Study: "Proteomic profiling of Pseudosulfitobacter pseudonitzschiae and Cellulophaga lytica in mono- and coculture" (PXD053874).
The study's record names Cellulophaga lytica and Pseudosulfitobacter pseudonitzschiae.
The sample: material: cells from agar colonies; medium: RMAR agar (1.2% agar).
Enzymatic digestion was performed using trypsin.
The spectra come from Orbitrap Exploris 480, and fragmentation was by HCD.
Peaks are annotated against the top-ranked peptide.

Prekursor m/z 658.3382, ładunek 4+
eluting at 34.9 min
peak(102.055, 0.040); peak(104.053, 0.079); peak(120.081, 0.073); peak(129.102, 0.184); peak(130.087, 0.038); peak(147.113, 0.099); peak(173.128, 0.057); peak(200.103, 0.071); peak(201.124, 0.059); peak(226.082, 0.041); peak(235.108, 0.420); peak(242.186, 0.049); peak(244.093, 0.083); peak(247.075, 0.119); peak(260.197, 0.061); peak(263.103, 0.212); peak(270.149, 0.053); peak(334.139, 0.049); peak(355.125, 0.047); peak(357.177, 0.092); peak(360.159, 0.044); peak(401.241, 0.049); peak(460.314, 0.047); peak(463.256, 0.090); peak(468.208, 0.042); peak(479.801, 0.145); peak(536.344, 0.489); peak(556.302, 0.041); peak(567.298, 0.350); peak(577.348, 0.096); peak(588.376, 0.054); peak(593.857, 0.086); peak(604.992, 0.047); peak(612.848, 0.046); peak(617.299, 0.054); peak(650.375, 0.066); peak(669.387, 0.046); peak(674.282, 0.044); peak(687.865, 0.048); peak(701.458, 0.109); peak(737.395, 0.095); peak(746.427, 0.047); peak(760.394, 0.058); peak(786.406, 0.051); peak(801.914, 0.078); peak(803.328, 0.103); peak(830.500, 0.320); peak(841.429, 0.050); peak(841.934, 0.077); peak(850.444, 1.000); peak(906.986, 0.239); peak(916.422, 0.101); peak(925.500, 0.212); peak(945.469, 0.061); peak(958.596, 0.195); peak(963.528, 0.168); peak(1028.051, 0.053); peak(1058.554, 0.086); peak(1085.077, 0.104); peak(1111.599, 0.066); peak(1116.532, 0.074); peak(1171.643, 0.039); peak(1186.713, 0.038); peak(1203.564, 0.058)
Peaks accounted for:
147.113	y1 +K
746.427	y6
687.865	y11++
737.395	y12++ +V
801.914	y13++ +E
850.444	y14++ +P
567.298	y14+++
906.986	y15++ +L
604.992	y15+++
963.528	y16++ +L
1028.051	y17++ +E
1085.077	y18++ +N
263.103	b2 +DF
334.139	b3 +A
129.102	y1-H2O
130.087	y1-NH3
841.934	y14-NH3++
235.108	a2
200.103	internal AQ
226.082	internal NE-H2O
244.093	internal NE
357.177	internal NEL
102.055	imm. E
120.081	imm. F
Assignment: DFAQNELLPEVIERDDAQRFPK
How sure: 0.99
Precursor error: +3.8 ppm
Matched intensity: 51%
Bond coverage: 12 of 21
Organism: Cellulophaga lytica
Precursor neutral mass: 2629.324 Da